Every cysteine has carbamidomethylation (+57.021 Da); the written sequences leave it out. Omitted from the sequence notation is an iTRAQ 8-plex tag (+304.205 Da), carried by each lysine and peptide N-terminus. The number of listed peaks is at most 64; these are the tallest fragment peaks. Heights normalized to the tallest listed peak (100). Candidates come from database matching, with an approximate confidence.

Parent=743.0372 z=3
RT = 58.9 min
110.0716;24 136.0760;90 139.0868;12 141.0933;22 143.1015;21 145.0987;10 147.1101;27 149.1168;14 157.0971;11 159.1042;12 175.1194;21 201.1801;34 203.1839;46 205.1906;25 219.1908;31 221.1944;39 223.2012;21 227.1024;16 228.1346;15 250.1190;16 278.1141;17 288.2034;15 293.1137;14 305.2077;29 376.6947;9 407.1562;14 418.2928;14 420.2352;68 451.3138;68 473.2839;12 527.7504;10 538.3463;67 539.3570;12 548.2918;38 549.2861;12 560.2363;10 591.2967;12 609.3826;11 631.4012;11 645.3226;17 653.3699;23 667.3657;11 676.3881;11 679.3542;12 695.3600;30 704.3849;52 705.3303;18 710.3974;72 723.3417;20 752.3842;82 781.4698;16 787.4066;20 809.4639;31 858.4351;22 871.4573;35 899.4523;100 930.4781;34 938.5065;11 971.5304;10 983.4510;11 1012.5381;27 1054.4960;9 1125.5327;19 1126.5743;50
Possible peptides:
1) DESSPYAAMLAAQDVAQR 99%
Modified residues: only the fixed ones; Elemental formula: C87[13C]7H151N26[15N]O33S; Theoretical neutral mass: 2226.0894 Da; Precursor mass error: +0.2 ppm; Explained intensity: 21%; Bond coverage: 11 of 17; Order not shown by the fragments: P5-Y6, A12-D14, V15-Q17
Peak identities:
136.0760 → immonium Y
175.1194 → y1
420.2352 → b1
473.2839 → y4
549.2861 → b2
695.3600 → y13-H2O++
705.3303 → b4-H2O
723.3417 → b4
787.4066 → y7
858.4351 → y8
971.5304 → y9
983.4510 → b6
1054.4960 → b7
1125.5327 → b8

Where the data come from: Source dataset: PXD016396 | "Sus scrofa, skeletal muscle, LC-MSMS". Taxonomy: Sus scrofa domesticus. Experimental condition: run type: fraction series; strain: Duroc x Landrace x Large White crossbred; material: longissimus dorsi skeletal muscle; multiplexed diets: control (1.31% lysine), lysine deficiency (0.83% lysine), lysine rescue, pooled reference; fraction: 12. The digestion used trypsin. Instrument: Orbitrap Fusion, HCD.